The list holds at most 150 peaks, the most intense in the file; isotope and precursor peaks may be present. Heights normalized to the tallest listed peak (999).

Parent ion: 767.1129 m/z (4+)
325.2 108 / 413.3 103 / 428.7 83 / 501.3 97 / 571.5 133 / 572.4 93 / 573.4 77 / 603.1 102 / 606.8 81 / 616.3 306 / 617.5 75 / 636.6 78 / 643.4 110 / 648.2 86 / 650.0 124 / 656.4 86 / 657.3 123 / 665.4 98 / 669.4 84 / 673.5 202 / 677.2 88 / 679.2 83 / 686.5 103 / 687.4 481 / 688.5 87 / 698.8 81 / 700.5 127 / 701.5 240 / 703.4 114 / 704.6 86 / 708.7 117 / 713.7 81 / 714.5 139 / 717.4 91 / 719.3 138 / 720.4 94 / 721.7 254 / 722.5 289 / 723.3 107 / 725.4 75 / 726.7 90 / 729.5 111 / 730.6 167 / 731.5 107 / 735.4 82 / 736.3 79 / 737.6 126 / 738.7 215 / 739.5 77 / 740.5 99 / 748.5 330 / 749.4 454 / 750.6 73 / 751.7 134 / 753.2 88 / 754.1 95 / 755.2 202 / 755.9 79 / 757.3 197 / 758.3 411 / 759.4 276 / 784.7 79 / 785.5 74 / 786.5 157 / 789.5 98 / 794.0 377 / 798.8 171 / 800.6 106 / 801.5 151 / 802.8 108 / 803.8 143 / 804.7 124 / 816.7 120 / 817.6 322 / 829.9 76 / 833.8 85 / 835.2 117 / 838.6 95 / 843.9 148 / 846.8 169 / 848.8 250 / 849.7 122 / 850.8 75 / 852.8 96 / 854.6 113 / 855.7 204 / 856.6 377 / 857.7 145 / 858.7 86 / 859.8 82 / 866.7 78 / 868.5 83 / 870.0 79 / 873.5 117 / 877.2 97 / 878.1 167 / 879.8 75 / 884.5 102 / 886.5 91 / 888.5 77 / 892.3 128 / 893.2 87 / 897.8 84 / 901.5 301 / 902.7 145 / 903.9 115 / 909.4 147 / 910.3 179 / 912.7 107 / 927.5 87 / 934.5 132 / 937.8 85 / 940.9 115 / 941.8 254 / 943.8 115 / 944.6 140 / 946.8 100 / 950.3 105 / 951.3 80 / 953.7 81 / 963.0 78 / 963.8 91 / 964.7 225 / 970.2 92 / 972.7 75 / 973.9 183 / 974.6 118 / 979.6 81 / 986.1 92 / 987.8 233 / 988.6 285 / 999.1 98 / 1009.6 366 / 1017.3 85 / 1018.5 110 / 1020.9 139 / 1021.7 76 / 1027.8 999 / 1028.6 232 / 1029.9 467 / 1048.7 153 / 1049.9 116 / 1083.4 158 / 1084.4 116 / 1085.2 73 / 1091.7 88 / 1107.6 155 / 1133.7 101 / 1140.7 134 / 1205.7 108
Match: TPVFAPATVQEAVDM(ox)IMEAFDVADYYR - favoured, 80%; TPVFAPATVQEAVDMIM(ox)EAFDVADYYR - outside chance, 10%
Same sequence; the site is what is uncertain.
Source protein: Ferredoxin/flavodoxin oxidoreductase,alpha subunit (CD630_01160, Q18CK8)
Taxon: Clostridioides difficile
Observed mass: 3064.422 Da
Peak identities for the leading candidate: 501.3 is y(3), 616.3 is y(4), 617.5 is y(4) isotope, 687.4 is y(5), 688.5 is y(5) isotope, 786.5 is y(6), 878.1 is y(14)^2+, 884.5 is b(9), 901.5 is y(7), 902.7 is y(7) isotope, 927.5 is y(15)^2+, 963.0 is y(16)^2+, 1009.6 is b(19)^2+, 1027.8 is y(17)^2+, 1091.7 is y(18)^2+

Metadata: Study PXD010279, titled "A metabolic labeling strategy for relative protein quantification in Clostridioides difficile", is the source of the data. The analysed material came from Clostridioides difficile 630. The protease here was trypsin. Note that the data were acquired on LTQ Orbitrap Velos with CID fragmentation. Fragment tolerance: 0.5 m/z.